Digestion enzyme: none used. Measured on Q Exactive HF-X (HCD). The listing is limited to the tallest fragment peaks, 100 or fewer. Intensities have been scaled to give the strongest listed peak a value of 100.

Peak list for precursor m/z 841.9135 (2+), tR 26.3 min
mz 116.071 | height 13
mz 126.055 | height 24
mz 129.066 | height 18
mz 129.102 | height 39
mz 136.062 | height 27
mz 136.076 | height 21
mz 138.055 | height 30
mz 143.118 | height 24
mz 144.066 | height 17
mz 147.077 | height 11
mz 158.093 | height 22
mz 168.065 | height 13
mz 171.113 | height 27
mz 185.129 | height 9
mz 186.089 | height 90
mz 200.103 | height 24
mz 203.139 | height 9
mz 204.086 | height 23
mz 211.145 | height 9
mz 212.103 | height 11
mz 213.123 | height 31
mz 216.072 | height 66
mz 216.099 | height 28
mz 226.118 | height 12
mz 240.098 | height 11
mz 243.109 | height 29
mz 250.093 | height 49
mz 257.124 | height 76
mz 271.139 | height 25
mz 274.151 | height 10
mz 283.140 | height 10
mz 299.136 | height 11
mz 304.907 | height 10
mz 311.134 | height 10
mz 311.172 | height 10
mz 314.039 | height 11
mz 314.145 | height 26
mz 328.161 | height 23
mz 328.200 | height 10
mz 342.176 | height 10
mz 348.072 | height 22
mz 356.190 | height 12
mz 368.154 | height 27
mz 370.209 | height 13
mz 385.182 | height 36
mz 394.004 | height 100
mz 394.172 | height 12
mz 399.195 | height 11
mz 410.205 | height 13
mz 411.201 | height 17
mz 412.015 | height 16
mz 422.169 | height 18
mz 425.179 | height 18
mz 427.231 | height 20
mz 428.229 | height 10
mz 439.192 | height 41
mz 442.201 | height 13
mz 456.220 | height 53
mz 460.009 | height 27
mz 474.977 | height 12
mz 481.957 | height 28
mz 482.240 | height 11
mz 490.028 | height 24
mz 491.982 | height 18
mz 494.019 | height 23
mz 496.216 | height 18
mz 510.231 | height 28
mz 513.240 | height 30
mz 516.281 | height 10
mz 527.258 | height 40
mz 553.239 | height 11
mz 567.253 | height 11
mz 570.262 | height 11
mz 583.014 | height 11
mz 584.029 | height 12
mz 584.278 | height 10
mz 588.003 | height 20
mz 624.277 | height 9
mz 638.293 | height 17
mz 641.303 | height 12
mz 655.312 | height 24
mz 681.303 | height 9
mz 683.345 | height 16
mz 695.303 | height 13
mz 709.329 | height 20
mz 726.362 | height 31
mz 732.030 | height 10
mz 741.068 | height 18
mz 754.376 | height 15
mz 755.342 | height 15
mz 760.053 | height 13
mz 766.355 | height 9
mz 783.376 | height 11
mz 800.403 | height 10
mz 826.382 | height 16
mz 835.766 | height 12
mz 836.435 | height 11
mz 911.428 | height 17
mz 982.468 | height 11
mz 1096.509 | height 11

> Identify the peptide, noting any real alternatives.
1. NAAQAAQAGQAGQAGQGLA (99%)

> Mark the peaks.
158.093 [a2], 185.129 [y2-H2O], 186.089 [b2], 203.139 [y2], 240.098 [b3-NH3], 243.109 [int(GQG)], 257.124 [b3], 271.139 [int(AAQ)], 314.145 [int(GQAG)], 328.161 [int(AQAG)], 342.176 [int(AAQA)], 356.190 [int(GQGL)], 368.154 [b4-NH3], 370.209 [y4-H2O], 385.182 [b4], 428.229 [a5], 439.192 [b5-NH3], 456.220 [b5], 510.231 [b6-NH3], 516.281 [y6], 527.258 [b6], 638.293 [b7-NH3], 655.312 [b7], 709.329 [b8-NH3], 726.362 [b8], 766.355 [b9-NH3], 783.376 [b9], 911.428 [b10], 982.468 [b11]

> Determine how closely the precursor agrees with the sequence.
The m/z should be 841.9139 in theory, so the error is -0.5 ppm.